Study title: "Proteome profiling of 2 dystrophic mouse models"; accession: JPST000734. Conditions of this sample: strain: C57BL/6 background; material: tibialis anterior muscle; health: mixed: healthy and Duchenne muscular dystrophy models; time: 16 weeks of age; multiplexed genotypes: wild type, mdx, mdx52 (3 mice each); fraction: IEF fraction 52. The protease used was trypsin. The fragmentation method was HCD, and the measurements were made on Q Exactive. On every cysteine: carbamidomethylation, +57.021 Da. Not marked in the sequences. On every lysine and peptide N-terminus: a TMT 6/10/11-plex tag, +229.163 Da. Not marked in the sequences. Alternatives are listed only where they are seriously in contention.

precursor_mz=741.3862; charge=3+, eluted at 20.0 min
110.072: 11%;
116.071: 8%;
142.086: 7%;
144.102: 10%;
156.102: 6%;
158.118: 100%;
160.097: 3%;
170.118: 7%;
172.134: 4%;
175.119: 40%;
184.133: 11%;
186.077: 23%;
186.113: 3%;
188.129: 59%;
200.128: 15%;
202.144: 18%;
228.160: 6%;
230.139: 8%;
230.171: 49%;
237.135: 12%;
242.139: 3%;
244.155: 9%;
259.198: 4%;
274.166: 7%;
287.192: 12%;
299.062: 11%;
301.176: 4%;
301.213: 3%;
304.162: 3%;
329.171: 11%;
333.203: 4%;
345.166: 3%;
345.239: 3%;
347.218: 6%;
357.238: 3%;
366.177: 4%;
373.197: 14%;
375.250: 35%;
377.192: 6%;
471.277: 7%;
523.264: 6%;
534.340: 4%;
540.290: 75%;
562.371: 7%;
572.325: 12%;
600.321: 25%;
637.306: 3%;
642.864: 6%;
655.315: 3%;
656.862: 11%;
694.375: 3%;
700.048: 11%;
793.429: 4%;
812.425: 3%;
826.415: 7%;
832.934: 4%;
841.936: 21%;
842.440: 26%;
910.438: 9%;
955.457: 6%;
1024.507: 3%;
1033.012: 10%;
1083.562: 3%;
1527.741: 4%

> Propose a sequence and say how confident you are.
GPSEPEEKPASDVHER - very strong, 99%

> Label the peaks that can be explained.
y4 at 540.290, cleaved tag at 230.171, y1 at 175.119, b12(2+) 13C at 842.440, b4 at 600.321, b12(2+) at 841.936, a4 at 572.325, b1 at 287.192, Imm-H at 110.072, b8(2+) at 656.862, y8 at 910.438, b3 at 471.277, b6 at 826.415, b7 at 955.457, y4-NH3 at 523.264, a1 at 259.198, b12-H2O(2+) at 832.934, VHE internal at 366.177, y2 at 304.162, y5-H2O at 637.306, y5 at 655.315

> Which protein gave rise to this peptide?
Obscurin (Obscn, A2AAJ9), residues 6301 to 6316.

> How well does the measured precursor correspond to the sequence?
The m/z should be 741.3866 in theory, so the error is -0.6 ppm.

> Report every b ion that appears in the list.
b1, b3, b4, b6, b7, b8 and b12.